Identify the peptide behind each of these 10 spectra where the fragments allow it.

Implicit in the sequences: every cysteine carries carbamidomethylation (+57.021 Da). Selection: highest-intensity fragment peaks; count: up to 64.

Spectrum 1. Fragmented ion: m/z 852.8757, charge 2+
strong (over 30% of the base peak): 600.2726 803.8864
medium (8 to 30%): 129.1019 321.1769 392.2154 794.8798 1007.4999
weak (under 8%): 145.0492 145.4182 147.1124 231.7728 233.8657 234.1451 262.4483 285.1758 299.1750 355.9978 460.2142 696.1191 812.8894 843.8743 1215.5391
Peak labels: none
Peptide call: no reliable match

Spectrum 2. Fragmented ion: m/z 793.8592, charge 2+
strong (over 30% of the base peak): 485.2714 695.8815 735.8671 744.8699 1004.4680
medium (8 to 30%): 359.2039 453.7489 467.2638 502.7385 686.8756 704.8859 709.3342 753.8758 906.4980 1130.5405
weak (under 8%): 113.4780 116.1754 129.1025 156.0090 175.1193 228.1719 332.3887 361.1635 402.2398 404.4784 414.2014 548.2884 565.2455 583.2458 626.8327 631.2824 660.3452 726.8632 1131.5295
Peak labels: none
Peptide call: none found

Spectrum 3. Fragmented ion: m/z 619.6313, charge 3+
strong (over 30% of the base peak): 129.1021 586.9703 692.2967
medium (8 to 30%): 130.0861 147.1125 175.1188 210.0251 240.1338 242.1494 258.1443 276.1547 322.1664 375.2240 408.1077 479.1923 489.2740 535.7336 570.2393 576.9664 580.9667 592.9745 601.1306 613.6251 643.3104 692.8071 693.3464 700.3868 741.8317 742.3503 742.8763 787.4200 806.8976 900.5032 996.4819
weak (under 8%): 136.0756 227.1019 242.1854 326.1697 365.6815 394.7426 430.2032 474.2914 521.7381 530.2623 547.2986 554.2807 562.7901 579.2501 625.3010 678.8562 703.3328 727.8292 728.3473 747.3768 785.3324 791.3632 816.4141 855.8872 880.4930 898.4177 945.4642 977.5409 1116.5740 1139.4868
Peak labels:
m/z 129.1021: y1-H2O
m/z 130.0861: y1-NH3
m/z 147.1125: y1
m/z 227.1019: internal PE
m/z 258.1443: y2-H2O
m/z 276.1547: y2
m/z 322.1664: b6-H3PO4^2
m/z 326.1697: internal PEV
m/z 365.6815: b7-H3PO4^2
m/z 375.2240: y3
m/z 430.2032: b8-H3PO4^2
m/z 474.2914: y4
m/z 479.1923: b8^2
m/z 530.2623: b10-H3PO4^2
m/z 535.7336: b9^2
m/z 554.2807: internal PEVVE
m/z 570.2393: b10-H2O^2
m/z 579.2501: b10^2
m/z 586.9703: p-H3PO4^3
m/z 613.6251: p-H2O^3
m/z 692.2967: b12^2
m/z 692.8071: b12^2 13C
m/z 700.3868: y6
m/z 741.8317: b13^2
m/z 787.4200: y7
m/z 791.3632: b14^2
m/z 806.8976: b15-H3PO4^2
m/z 855.8872: b15^2
m/z 900.5032: y8
m/z 1116.5740: y10
m/z 1139.4868: b10-H2O
Peptide call: SSRRSS(ph)SELSPEVVEK - 30%; SSRRS(ph)SSELSPEVVEK - 20%; SS(ph)RRSSSELSPEVVEK - 20%; SSRRSSS(ph)ELSPEVVEK - 15%

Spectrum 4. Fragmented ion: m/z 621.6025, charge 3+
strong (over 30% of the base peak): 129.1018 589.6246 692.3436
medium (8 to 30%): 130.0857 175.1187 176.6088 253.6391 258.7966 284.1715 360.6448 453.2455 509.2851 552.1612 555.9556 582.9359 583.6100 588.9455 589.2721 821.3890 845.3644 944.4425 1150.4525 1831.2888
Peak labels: none
Peptide call: unassigned

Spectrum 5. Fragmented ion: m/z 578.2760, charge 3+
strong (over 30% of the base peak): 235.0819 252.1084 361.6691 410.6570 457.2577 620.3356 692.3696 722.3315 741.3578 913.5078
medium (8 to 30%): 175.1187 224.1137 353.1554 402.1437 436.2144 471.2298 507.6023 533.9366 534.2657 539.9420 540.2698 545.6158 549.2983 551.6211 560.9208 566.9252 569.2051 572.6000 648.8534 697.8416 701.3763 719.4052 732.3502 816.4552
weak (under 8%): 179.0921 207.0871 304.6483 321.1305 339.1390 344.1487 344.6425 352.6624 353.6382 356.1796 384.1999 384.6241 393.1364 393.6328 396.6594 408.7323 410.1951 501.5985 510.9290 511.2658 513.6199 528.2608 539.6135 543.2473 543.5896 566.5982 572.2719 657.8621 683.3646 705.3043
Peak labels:
m/z 175.1187: y1
m/z 224.1137: a2
m/z 235.0819: b2-NH3
m/z 252.1084: b2
m/z 321.1305: b3-H2O
m/z 339.1390: b3
m/z 361.6691: b7-H3PO4^2
m/z 402.1437: b7-NH3^2
m/z 408.7323: y8^2
m/z 410.1951: b8-H3PO4^2
m/z 410.6570: b7^2
m/z 436.2144: y4
m/z 457.2577: y9^2
m/z 545.6158: p-H3PO4^3
m/z 549.2983: y5
m/z 572.2719: p-H2O^3
m/z 572.6000: p-NH3^3
m/z 620.3356: y6
m/z 648.8534: y13-H3PO4^2
m/z 692.3696: y14-H3PO4^2
m/z 697.8416: y13^2
m/z 719.4052: y7
m/z 722.3315: b7-H3PO4
m/z 732.3502: y14-H2O^2
m/z 741.3578: y14^2
m/z 816.4552: y8
m/z 913.5078: y9
Peptide call: NHSGS(ph)RTPPVALSSSR - 55%; NHSGSRT(ph)PPVALSSSR - 40%

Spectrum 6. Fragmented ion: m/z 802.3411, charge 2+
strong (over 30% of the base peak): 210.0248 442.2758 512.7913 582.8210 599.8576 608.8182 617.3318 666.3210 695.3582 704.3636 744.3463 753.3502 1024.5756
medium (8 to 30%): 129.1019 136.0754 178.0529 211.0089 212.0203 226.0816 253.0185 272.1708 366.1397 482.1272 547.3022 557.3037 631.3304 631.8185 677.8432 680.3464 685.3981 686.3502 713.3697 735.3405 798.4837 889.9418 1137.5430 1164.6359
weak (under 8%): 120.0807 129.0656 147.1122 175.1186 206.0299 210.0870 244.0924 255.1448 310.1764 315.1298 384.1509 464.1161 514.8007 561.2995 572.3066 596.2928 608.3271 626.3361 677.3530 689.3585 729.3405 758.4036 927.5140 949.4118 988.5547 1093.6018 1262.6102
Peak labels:
m/z 175.1186: y1
m/z 244.0924: b3-H3PO4
m/z 255.1448: y2-NH3
m/z 272.1708: y2
m/z 315.1298: b4-H3PO4
m/z 442.2758: y4
m/z 482.1272: b5-H3PO4
m/z 512.7913: y9^2
m/z 547.3022: y10-H3PO4^2
m/z 557.3037: y5
m/z 582.8210: y11-H3PO4^2
m/z 596.2928: y10^2
m/z 685.3981: y6
m/z 753.3502: p-H3PO4^2
m/z 798.4837: y7
m/z 1024.5756: y9
m/z 1093.6018: y10-H3PO4
m/z 1164.6359: y11-H3PO4
m/z 1262.6102: y11
Peptide call: SSS(ph)AS(ph)PELKDGLPR - 40%; S(ph)SSAS(ph)PELKDGLPR - 40%; SS(ph)SAS(ph)PELKDGLPR - 15%

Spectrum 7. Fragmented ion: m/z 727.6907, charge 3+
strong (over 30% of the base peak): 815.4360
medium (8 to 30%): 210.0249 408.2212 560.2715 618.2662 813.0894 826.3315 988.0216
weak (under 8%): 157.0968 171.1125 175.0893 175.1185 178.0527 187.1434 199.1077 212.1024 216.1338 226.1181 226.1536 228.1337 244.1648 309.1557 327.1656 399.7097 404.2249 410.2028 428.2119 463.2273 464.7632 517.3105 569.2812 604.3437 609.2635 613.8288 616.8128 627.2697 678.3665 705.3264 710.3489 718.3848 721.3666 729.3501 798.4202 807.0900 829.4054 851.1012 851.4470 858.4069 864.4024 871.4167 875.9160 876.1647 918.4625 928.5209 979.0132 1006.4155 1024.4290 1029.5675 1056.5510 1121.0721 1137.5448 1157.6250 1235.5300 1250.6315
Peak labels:
m/z 175.1185: y1
m/z 199.1077: b2-NH3
m/z 212.1024: internal PN
m/z 216.1338: b2
m/z 309.1557: internal PTQ-H2O
m/z 327.1656: internal PTQ
m/z 399.7097: y7-NH3^2
m/z 408.2212: y7^2
m/z 428.2119: internal PTQT
m/z 464.7632: y8^2
m/z 517.3105: y4
m/z 560.2715: b6-H3PO4
m/z 604.3437: y5
m/z 618.2662: b12-H2O^2
m/z 627.2697: b12^2
m/z 678.3665: y12^2
m/z 718.3848: y6
m/z 815.4360: y7
m/z 826.3315: b8
m/z 928.5209: y8
m/z 1006.4155: b10-H2O
m/z 1024.4290: b10
m/z 1029.5675: y9
m/z 1157.6250: y10
m/z 1235.5300: b12-H2O
Peptide call: KSTSSS(ph)PAPTQTLPNSITQR - 65%; KSTSS(ph)SPAPTQTLPNSITQR - 15%; KSTS(ph)SSPAPTQTLPNSITQR - 10%

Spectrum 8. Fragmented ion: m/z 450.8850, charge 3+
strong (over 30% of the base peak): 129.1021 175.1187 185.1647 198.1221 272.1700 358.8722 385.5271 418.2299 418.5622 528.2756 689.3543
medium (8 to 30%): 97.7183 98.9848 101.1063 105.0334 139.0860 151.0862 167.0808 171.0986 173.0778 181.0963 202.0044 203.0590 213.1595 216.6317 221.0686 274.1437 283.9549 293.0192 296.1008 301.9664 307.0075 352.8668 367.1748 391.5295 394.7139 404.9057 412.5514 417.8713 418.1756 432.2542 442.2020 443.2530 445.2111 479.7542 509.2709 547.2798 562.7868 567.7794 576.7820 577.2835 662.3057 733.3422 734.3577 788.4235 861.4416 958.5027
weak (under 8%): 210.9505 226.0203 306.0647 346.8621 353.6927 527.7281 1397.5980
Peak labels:
m/z 101.1063: a1
m/z 175.1187: y1
m/z 198.1221: b2-H3PO4
m/z 216.6317: y3^2
m/z 274.1437: y4^2
m/z 296.1008: b2
m/z 353.6927: b7-H3PO4^2
m/z 367.1748: y6^2
m/z 418.2299: p-H3PO4^3
m/z 418.5622: p-H3PO4^3 13C
m/z 432.2542: y3
m/z 445.2111: p-NH3^3
m/z 479.7542: y8^2
m/z 509.2709: internal PPKAD
m/z 528.2756: y9^2
m/z 547.2798: y4
m/z 562.7868: y10-H3PO4^2
m/z 662.3057: y5
m/z 733.3422: y6
m/z 734.3577: y6 13C
m/z 861.4416: y7
m/z 958.5027: y8
Peptide call: KS(ph)PPKADDKER - 99%

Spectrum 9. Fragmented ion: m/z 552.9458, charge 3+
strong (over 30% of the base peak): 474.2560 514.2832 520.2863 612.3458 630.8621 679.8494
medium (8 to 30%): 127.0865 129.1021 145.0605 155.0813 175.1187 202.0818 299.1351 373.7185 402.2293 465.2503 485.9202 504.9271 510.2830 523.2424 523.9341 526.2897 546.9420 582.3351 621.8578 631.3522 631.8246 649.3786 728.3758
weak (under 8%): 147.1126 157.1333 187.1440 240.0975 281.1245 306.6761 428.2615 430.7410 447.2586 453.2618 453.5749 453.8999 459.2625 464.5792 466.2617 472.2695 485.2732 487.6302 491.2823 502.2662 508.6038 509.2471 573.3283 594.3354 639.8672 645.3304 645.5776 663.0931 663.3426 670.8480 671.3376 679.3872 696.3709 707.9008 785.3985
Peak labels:
m/z 127.0865: internal GP-CO
m/z 145.0605: b2
m/z 155.0813: internal GP
m/z 175.1187: y1
m/z 202.0818: b3
m/z 281.1245: b4-H2O
m/z 299.1351: b4
m/z 306.6761: y6^2
m/z 428.2615: y4
m/z 474.2560: b10-H3PO4^2
m/z 485.9202: y13^3
m/z 504.9271: y14^3
m/z 520.2863: p-H3PO4^3
m/z 523.2424: b10^2
m/z 523.9341: y15^3
m/z 546.9420: p-H2O^3
m/z 582.3351: y11-H3PO4^2
m/z 594.3354: y6-H2O
m/z 612.3458: y6
m/z 630.8621: y12-H3PO4^2
m/z 670.8480: y12-H2O^2
m/z 671.3376: y12-NH3^2
m/z 679.3872: y13-H3PO4^2
m/z 679.8494: y12^2
m/z 707.9008: y14-H3PO4^2
m/z 728.3758: y13^2
m/z 785.3985: y15^2
Peptide call: SGGPPPKRST(ph)PSGPVR - 75%; SGGPPPKRS(ph)TPSGPVR - 25%

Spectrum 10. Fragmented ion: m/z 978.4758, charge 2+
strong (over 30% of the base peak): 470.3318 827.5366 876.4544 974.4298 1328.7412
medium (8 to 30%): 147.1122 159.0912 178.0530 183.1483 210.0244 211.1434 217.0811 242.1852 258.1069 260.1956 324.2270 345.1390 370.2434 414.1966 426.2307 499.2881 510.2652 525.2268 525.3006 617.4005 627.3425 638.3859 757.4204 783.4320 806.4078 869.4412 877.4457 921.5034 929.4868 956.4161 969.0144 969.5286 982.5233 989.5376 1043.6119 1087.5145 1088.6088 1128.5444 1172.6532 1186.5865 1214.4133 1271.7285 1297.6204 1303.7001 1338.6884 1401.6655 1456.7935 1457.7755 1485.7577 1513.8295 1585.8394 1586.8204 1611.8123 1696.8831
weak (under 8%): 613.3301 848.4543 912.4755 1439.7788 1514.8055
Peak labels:
m/z 147.1122: y1
m/z 217.0811: b2
m/z 345.1390: b3
m/z 426.2307: internal QPLS
m/z 510.2652: y4
m/z 525.3006: internal PLSQV
m/z 638.3859: internal PLSQVL
m/z 757.4204: y14-H3PO4^2
m/z 806.4078: y14^2
m/z 869.4412: b8
m/z 876.4544: y8-H3PO4
m/z 877.4457: y8-H3PO4 13C
m/z 929.4868: p-H3PO4^2
m/z 956.4161: y8-H2O
m/z 974.4298: y8
m/z 982.5233: b9
m/z 989.5376: y9-H3PO4
m/z 1087.5145: y9
m/z 1088.6088: y10-H3PO4
m/z 1186.5865: y10
m/z 1297.6204: y11-NH3
m/z 1303.7001: y12-H3PO4
m/z 1401.6655: y12
m/z 1513.8295: y14-H3PO4
m/z 1611.8123: y14
Peptide call: SEQPLSQVLPSLS(ph)PEHK - 90%; SEQPLSQVLPS(ph)LSPEHK - 10%

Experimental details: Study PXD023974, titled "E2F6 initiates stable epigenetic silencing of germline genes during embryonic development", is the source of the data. The origin of the sample is Mus musculus. Measured on Q Exactive Plus.